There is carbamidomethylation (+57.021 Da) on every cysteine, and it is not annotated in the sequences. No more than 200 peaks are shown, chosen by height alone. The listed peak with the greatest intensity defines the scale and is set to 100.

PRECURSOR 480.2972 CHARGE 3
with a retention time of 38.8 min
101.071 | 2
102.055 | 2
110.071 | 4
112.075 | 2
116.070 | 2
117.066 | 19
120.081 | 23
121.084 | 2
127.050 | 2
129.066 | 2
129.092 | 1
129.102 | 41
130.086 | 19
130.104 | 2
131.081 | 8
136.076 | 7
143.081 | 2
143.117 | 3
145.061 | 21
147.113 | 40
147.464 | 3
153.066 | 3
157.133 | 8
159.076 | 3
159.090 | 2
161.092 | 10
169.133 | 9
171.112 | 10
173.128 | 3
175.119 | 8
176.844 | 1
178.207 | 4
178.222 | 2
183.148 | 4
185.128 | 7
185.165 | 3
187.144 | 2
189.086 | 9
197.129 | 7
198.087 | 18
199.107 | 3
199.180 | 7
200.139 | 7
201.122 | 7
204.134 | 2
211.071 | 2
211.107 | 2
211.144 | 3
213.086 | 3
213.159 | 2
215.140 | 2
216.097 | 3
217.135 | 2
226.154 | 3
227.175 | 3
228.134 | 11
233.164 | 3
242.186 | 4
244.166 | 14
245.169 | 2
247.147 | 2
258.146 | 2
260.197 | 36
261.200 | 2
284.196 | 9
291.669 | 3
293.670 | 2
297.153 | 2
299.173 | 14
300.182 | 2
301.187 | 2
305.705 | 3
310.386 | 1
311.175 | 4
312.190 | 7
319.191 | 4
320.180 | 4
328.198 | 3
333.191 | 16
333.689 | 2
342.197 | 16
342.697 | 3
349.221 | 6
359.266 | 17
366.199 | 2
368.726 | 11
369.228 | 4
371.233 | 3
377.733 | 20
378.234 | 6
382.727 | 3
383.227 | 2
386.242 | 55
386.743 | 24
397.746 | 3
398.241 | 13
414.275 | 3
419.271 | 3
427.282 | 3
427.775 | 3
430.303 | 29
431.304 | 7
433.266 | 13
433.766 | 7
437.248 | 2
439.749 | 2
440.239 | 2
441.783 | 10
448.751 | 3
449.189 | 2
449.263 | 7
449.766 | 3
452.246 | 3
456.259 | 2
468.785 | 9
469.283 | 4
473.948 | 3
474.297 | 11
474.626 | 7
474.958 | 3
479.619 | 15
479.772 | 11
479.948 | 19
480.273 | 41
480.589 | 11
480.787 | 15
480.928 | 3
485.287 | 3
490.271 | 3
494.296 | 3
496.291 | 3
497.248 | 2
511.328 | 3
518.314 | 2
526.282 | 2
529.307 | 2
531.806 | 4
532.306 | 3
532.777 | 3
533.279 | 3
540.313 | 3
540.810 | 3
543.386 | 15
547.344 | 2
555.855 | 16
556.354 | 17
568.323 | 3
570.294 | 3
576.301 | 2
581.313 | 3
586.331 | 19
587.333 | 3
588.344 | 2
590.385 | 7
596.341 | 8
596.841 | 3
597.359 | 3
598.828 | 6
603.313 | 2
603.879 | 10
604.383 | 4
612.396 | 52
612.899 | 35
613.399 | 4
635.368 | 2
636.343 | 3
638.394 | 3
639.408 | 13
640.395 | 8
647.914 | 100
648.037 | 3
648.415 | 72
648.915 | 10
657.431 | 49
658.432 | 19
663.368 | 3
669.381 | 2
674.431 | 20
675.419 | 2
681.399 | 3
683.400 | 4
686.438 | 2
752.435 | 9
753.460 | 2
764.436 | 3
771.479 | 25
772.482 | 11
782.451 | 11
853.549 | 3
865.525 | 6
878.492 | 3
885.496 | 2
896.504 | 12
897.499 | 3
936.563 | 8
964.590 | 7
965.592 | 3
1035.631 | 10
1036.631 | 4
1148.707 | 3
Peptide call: GSALRTPVNLAVLK 99%
Theoretical neutral mass: 1437.8667 Da
Precursor neutral mass: 1437.870 Da
Stretches of unproven order: G1-S2
Annotated peaks:
  647.91 y12^2+
  648.42 y12^2+ isotope
  612.40 y11^2+
  657.43 y6
  129.10 y1-18
  147.11 y1
  260.20 y2
  612.90 y11^2+ isotope
  430.30 y4
  145.06 b2
  130.09 y1-17
  658.43 y6 isotope
  117.07 a2
  586.33 b6
  198.09 b3-18
  359.27 y3
  556.35 y10^2+ isotope
  333.19 b7-18^2+
  342.20 b7^2+
  555.86 y10^2+
  543.39 y5
  299.17 internal NLA
  639.41 y12-17^2+
  398.24 internal VNLA
  896.50 b9
  228.13 internal NL
  474.30 parent-18^3+
  782.45 b8
  603.88 y11-17^2+
  648.92 y12^2+ 2nd isotope
  171.11 internal AV
  169.13 internal PV-28
  284.20 internal LAV
  157.13 internal AL-28
  131.08 internal SA-28
  640.40 y6-17
  197.13 internal PV
  185.13 internal AL
  200.14 internal NL-28
  474.63 parent-18^3+ isotope
  431.30 y4 isotope
  242.19 y2-18
  613.40 y11^2+ 2nd isotope
  311.18 b4-18
  604.38 y11-17^2+ isotope
  531.81 b11-18^2+
  427.28 y8^2+
  587.33 b6 isotope
  216.10 b3
  568.32 b6-18
  853.55 y8
  448.75 b9^2+
  485.29 b5
  897.50 b9 isotope
  199.11 internal TP
  532.31 b11-18^2+ isotope
  474.96 parent-18^3+ 2nd isotope
  143.12 internal AV-28
  342.70 b7^2+ isotope
  185.17 internal VL-28
  382.73 b8-18^2+
  159.08 internal SA
  878.49 b9-18
  764.44 b8-18
  496.29 b10-18^2+
  213.16 internal VL
  261.20 y2 isotope
  439.75 b9-18^2+
  293.67 b6^2+
  383.23 b8-18^2+ isotope
  440.24 b9-17^2+
  333.69 b7-18^2+ isotope
  547.34 y10-17^2+
  588.34 b6 2nd isotope
  127.05 b2-18
  300.18 internal NLA isotope
  130.10 y1-18 isotope

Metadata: Recorded for this sample: run type: standard; material: synthetic tryptic peptide pool. The fragmentation method was HCD, and the measurements were made on Orbitrap Fusion ETD. Origin: chemical peptide synthesis.